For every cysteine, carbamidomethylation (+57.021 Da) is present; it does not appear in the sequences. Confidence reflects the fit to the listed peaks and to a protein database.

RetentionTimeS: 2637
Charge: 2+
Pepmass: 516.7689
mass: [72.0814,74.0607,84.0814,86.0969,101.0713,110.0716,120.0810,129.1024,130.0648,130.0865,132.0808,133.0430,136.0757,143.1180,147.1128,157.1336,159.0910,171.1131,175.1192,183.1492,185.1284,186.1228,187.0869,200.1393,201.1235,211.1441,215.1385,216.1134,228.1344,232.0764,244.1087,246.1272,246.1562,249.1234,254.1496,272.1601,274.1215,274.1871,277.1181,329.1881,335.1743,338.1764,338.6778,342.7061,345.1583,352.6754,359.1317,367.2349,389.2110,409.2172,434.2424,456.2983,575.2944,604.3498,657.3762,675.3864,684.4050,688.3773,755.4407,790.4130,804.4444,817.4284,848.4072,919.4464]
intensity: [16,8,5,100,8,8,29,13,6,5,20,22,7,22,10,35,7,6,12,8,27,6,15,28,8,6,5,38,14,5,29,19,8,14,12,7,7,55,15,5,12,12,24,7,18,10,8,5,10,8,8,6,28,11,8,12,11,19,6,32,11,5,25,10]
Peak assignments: 175.1192 = y1+ +R, 274.1871 = y2+ +V, 389.2110 = y3+ +D, 575.2944 = y4+ +W, 688.3773 = y5+ +I, 848.4072 = y6+ +C, 919.4464 = y7+ +A, 185.1284 = b2+ +LA, 345.1583 = b3+ +C, 157.1336 = a2+, 72.0814 = V immonium, 86.0969 = L/I immonium, 133.0430 = C(cam) immonium, 159.0910 = W immonium
Best match: LACIWDVR
Estimated probability: 99%
Also possible: n/a
Modified residues: only the fixed ones
Elemental formula: C46H73N13O12S
Calculated mass: 1031.5222 Da
Bonds covered: 7 of 7
From protein: Uncharacterized protein (PSYICH_LOCUS7926, A0A9P0CYH4)
Protein positions: 195-202
Species: Psylliodes chrysocephalus
Residues the ladder does not order: none
Likely co-fragmented peptide: GWDAGLVGMK [z=2] - 147.1128 = y1+, 244.1087 = b2+, 335.1743 = y3+, 359.1317 = b3+, 434.2424 = y4+, 604.3498 = y6+, 675.3864 = y7+, 790.4130 = y8+

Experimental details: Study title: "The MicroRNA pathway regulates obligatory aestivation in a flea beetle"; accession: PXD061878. The sample comes from Psylliodes chrysocephalus. Recorded for this sample: material: whole body, adult females (pool of 4). Peptides were generated by digestion with trypsin. Note that the data were acquired on Q Exactive with HCD fragmentation.